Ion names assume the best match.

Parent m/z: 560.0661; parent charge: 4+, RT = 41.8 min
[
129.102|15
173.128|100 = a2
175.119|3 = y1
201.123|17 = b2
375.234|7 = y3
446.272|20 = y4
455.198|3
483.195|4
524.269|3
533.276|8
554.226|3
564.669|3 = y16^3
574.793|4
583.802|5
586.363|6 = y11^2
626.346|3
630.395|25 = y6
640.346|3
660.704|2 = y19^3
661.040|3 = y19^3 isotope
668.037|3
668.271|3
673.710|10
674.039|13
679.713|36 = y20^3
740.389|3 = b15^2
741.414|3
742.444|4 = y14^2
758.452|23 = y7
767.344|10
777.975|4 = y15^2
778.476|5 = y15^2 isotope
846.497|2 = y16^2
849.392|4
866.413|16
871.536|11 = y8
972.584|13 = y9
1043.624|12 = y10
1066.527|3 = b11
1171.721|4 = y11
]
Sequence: SLGSSNHANVVKATLQALASLR
Estimated confidence: 99%
Mods: none
Elemental formula: C95H165N31O31
Monoisotopic mass: 2236.2288 Da
Explained intensity: 74%
Backbone bonds with an ion: 14 of 21
Protein: Small ribosomal subunit protein uS5 (rpsE, B2UQM7)
Position in protein: 123-144
Species: Akkermansia muciniphila
Measured neutral mass: 2236.235 Da
Order not fixed by the main ion series: S1-L2, S4-N6, N9-V11, A17-L18, S20-L21

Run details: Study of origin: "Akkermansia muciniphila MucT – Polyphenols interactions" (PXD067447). Sample from Akkermansia muciniphila ATCC BAA-835. Experimental condition: strain: MucT (ATCC BAA-835); material: cells; medium: basal medium; treatment: vehicle control; time: 21 h. The digestion used trypsin. Instrument: Orbitrap Exploris 480; fragmentation: HCD.